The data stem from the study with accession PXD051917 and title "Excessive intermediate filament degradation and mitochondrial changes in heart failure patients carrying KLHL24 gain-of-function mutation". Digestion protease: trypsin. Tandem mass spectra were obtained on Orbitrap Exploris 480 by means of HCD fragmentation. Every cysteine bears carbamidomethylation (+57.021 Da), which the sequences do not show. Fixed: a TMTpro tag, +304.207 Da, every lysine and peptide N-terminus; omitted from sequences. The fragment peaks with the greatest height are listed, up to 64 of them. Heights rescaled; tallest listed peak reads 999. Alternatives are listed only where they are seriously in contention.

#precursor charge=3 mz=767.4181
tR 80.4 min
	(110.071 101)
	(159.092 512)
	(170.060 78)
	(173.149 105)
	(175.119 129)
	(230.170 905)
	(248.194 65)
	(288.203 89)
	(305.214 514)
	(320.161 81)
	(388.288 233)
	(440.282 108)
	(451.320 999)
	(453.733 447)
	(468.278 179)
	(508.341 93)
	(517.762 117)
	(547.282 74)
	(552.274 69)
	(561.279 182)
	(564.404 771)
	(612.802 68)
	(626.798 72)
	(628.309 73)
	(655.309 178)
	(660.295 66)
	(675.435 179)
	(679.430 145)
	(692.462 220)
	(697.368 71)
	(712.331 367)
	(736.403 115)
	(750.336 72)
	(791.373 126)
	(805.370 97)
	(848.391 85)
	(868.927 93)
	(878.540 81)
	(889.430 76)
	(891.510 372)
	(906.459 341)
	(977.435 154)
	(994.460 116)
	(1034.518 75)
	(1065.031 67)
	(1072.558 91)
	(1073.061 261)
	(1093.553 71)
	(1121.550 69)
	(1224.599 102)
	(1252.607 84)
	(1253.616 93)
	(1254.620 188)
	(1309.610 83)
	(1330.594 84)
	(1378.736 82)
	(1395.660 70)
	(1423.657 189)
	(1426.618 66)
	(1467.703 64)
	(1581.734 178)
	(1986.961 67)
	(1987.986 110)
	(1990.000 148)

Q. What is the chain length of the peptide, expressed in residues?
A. It has 11 residues.

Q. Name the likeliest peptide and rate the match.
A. YCGYEKPDDIK - 0.98

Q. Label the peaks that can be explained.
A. cleaved tag at 305.214; a1 at 440.282; y1 at 451.320; b1 at 468.278; y2 at 564.404; b2 at 628.309; y3 at 679.430; b4 at 848.391; b9^2+ at 868.927; y5 at 891.510; b5 at 977.435

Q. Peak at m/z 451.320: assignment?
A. The ion y1 accounts for m/z 451.320: the last residue (K), charge 1+.

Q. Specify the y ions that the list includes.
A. y1, y2, y3 and y5.

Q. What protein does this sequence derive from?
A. Bone morphogenetic protein 1 (BMP1, P13497), residues 509 to 519.

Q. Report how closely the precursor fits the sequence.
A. The calculated m/z comes out at 767.4186, for an error of -0.7 ppm.